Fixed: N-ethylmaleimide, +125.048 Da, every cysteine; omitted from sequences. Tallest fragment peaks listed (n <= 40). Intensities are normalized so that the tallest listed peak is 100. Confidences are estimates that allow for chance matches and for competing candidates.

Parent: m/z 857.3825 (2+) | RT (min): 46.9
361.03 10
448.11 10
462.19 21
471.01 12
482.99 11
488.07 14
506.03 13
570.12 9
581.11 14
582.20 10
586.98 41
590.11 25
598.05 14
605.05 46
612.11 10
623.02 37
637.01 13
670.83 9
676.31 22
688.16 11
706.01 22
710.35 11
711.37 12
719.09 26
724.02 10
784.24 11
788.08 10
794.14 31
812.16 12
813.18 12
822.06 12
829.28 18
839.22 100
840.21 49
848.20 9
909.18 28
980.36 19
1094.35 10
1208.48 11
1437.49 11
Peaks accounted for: y2 at 361.03, y3 at 462.19, y4 at 590.11, y6 at 794.14, y7 at 909.18, y8 at 980.36, y9 at 1094.35, y10 at 1208.48, y10²⁺ at 605.05, y12 at 1437.49, b4 at 506.03, y12-H2O²⁺ at 710.35, b4-H2O at 488.07, b7-NH3 at 788.08, a6 at 706.01, y12²⁺ or y5-H2O at 719.09, prec-H2O²⁺ at 848.20
Suggested sequence: YINDNNADGFQTWR
Assignment confidence: 99%
Theoretical neutral mass: 1712.7543 Da; Matched intensity: 41%; Backbone bonds with an ion: 9 of 13; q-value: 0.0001; Precursor neutral mass: 1712.750 Da

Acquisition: Digested with trypsin. Fragment spectra were generated by CID and measured on Orbitrap Fusion Lumos. Fragment tolerance: 0.5 m/z.